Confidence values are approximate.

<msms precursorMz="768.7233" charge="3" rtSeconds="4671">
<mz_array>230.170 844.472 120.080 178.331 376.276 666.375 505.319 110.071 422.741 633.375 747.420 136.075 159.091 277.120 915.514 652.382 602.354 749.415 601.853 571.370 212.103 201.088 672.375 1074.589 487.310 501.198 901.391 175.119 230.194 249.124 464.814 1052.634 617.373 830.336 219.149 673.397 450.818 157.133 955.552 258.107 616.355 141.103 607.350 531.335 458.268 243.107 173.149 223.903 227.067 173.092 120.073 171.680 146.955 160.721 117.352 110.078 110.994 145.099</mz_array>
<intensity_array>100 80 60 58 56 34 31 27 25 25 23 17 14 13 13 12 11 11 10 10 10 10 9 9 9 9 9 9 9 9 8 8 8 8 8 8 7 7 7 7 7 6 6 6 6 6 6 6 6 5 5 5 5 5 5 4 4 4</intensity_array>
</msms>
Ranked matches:
- AEDNADTLALVFEAPNQEK[+229.1629] 99%
Modifications: a TMT 6/10/11-plex tag on K19; Elemental formula: C97[13C]4H159N24[15N]O36; Error: -0.1 ppm; Matched intensity: 57%; Bond coverage: 9 of 18; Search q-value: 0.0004; Protein match: Proliferating cell nuclear antigen (PCNA, P12004); Location: 92-110; Neutral mass: 2303.148 Da; Stretches of unproven order: A1-E2, D3-A5, D6-A9, L10-E13
What each peak is:
mz,ion
376.276,y(1)
505.319,y(2)
633.375,y(3)
747.420,y(4)
844.472,y(5)
422.741,y(5)²⁺
915.514,y(6)
201.088,b(2)
501.198,b(5)
901.391,b(9)
487.310,y(2)-H2O
616.355,y(3)-NH3
173.092,a(2)
212.103,internal PN
243.107,internal NQ
249.124,internal FE-CO
258.107,internal QE
277.120,internal FE
120.080,imm(F)
230.170,whole tag

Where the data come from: Organism(s): Homo sapiens. Experimental condition: material: cultured cells. Proteins were subjected to digestion with trypsin. For these measurements the instrument was Orbitrap Fusion Lumos and fragmentation was done by HCD.